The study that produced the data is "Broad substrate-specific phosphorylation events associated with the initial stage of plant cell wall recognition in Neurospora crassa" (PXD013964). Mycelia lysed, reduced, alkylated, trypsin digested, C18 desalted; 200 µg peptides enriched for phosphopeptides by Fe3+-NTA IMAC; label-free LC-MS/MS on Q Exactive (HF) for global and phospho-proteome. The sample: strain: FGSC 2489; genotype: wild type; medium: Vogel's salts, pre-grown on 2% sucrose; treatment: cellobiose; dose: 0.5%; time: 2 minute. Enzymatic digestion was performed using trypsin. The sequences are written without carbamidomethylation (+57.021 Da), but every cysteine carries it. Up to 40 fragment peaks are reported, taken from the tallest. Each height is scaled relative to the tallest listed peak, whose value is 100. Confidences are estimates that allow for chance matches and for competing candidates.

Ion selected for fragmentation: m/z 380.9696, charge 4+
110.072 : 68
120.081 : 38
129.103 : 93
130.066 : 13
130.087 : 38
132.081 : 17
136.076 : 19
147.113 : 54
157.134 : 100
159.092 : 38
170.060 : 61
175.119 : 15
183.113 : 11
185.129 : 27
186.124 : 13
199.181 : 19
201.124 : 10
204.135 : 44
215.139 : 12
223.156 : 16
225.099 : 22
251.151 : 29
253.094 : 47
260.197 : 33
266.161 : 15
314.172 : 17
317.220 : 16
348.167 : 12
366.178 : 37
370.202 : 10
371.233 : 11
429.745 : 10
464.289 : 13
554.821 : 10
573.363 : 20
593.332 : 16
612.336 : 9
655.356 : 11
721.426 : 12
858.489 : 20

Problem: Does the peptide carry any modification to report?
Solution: Negative.

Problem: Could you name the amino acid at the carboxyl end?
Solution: Lysine (K)

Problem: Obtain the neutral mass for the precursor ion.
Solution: With 1.00728 as the proton mass, (m/z − 1.00728) × 4 = 1519.849 Da.

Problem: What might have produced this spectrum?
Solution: ALLDHLHKEFLGK
Match confidence: 99%

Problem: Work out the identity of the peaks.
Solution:
immonium H	110.072
immonium F	120.081
y1-H2O	129.103
y1-NH3	130.087
y1	147.113
a2	157.134
b2	185.129
y2-H2O	186.124
y2	204.135
int(HL-CO)	223.156
int(DH-CO)	225.099
int(HL)	251.151
int(DH)	253.094
int(HK)	266.161
y3	317.220
int(LDH)	366.178
y7^2	429.745
y4	464.289
y9^2	554.821
y5	593.332
y10^2	612.336
y6	721.426
y7	858.489

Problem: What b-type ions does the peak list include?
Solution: b2.

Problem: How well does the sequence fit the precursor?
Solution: Theory gives m/z 380.9701; the error is then -1.2 ppm.

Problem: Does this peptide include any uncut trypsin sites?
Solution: 1, located after K8.

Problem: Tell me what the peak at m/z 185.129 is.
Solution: m/z 185.129 is identified as b2, representing the first 2 residues (AL), charge 1+.